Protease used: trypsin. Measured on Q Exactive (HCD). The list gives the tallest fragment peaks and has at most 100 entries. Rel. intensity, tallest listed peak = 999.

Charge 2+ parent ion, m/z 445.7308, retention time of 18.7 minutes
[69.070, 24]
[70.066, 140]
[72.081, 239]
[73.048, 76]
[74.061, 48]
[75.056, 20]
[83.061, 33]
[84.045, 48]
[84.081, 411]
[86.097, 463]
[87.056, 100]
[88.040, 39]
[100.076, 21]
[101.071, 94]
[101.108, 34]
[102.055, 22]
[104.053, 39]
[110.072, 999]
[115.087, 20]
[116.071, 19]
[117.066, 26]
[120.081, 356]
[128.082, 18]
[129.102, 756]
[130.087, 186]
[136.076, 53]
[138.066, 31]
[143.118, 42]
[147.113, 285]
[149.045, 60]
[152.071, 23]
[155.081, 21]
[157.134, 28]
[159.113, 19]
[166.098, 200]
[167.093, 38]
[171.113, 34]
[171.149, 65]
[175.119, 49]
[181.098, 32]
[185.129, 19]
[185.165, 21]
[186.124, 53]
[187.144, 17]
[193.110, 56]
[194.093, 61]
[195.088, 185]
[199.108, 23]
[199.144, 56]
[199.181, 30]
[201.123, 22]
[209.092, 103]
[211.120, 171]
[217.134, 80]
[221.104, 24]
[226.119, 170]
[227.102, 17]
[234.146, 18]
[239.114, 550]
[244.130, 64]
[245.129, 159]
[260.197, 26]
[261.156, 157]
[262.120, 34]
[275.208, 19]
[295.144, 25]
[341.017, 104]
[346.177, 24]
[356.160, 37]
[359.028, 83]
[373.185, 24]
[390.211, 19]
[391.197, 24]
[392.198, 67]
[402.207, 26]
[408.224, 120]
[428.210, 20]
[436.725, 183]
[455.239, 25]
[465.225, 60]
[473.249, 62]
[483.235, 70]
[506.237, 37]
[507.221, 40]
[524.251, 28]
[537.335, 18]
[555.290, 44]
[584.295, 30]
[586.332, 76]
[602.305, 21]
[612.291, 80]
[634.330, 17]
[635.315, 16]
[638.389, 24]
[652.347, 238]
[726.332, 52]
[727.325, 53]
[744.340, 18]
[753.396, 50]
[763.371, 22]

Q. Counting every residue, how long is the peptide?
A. A total of 7 residues.

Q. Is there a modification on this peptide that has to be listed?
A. No reportable modification.

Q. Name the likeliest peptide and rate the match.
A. HTPFFNK (high)

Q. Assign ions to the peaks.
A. imm P at 70.066, imm T at 74.061, imm K-NH3 at 84.081, imm N at 87.056, imm K at 101.108, imm H at 110.072, imm F at 120.081, y1-H2O at 129.102, y1-NH3 at 130.087, y1 at 147.113, internal-TP-CO at 171.113, internal-TP-H2O at 181.098, internal-TP at 199.108, a2 at 211.120, internal-PF-CO at 217.134, b2-H2O at 221.104, b2 at 239.114, y2-NH3 at 244.130, internal-PF at 245.129, y2 at 261.156, internal-FN at 262.120, internal-FF at 295.144, internal-TPF at 346.177, y3-H2O at 390.211, y3-NH3 at 391.197, internal-PFF at 392.198, y3 at 408.224, p-H2O++ at 436.725, a4 at 455.239, b4-H2O at 465.225, b4 at 483.235, internal-PFFN at 506.237, y4 at 555.290, b5-H2O at 612.291, y5-NH3 at 635.315, y5 at 652.347, b6-H2O at 726.332, b6-NH3 at 727.325, b6 at 744.340, y6 at 753.396

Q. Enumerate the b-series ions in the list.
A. b2, b4 and b6.

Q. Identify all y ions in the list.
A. y1, y2, y3, y4, y5 and y6.

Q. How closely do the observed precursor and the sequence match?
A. The error is +2.7 ppm relative to the theoretical m/z of 445.7296.